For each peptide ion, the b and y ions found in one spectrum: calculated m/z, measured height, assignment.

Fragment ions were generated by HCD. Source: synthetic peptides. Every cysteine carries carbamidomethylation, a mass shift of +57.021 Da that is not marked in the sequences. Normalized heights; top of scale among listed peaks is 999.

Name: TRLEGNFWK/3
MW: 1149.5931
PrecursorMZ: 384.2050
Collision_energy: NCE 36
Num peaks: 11
147.113 391 y1
240.634 13 y3^2
258.156 999 b2
333.192 446 y2
371.240 378 b3
480.261 149 y3
500.283 230 b4
557.304 230 b5
594.303 40 y4
651.325 54 y5
671.347 162 b6

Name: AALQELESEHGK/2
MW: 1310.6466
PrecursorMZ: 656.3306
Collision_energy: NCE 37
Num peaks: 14
143.081 360 b2
147.113 60 y1
204.134 330 y2
256.166 300 b3
341.193 999 y3
384.224 60 b4
470.236 150 y4
513.267 100 b5
557.268 619 y5
686.310 529 y6
799.394 649 y7
928.437 809 y8
1056.496 220 y9
1169.580 140 y10

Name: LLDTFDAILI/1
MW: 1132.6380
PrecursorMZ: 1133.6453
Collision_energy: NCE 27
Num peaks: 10
227.175 42 b2
245.186 32 y2
342.202 84 b3
443.250 116 b4
590.318 116 b5
705.345 158 b6
776.383 999 b7
889.467 463 b8
1002.551 137 b9
1020.561 63 y9

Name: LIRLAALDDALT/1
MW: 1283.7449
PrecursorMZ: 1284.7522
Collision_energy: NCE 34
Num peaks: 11
227.175 70 b2
383.277 170 b3
496.361 40 b4
567.398 60 b5
638.435 60 b6
751.519 60 b7
866.546 819 b8
981.573 999 b9
1052.610 70 b10
1058.584 30 y10
1165.694 120 b11

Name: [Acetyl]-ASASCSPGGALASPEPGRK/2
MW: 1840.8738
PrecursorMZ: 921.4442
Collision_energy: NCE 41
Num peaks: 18
147.113 80 y1
201.087 500 b2
272.124 769 b3
303.214 50 y2
359.156 320 b4
360.235 40 y3
457.288 999 y4
586.331 30 y5
683.383 390 y6
770.416 270 y7
841.453 240 y8
954.537 230 y9
1025.574 40 y10
1082.595 80 y11
1139.617 140 y12
1236.670 430 y13
1323.702 120 y14
1483.732 50 y15